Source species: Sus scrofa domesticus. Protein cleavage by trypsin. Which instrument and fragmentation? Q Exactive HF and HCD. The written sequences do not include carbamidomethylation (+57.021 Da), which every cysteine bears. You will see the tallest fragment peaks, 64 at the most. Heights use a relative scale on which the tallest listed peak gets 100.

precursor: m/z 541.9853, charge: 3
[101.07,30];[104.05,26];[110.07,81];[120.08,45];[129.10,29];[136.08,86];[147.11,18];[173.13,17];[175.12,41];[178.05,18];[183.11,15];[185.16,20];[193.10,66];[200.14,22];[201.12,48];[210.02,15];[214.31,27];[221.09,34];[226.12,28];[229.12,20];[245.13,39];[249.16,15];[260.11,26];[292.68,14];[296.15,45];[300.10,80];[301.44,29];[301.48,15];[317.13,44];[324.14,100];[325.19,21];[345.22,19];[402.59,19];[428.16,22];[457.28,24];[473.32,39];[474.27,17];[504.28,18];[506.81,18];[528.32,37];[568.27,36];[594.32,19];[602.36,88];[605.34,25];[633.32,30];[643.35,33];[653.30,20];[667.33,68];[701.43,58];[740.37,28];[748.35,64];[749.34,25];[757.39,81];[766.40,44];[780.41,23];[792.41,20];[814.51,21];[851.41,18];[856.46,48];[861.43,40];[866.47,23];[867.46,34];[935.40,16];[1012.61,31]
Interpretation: VPQVSTPTLVEVARK
Posterior probability: 0.99
Runners-up: -
PTMs: none
Formula: C72H126N20O22
Monoisotopic mass: 1622.9356 Da
Precursor mass error: -0.9 ppm
Explained intensity: 17%
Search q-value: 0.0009
Precursor neutral mass: 1622.934 Da
Order not fixed by the main ion series: V1-Q3, V4-T6, P7-T8, V12-R14
Peak labels: [(101.07, "Q immonium"), (129.10, "y1-H2O"), (147.11, "y1"), (292.68, "y5-H2O(2+)"), (325.19, "b3"), (473.32, "y4"), (506.81, "y9(2+)"), (594.32, "b6-H2O"), (602.36, "y5"), (701.43, "y6"), (814.51, "y7"), (1012.61, "y9")]
Probable second peptide in the scan: HWPFVVVNDAGRPK (3+, m/z 541.29): b2 324.14, y4 457.28, y5 528.32, b4 568.27, y6 643.35, b5 667.33, y7 757.39, b6 766.40, y8 856.46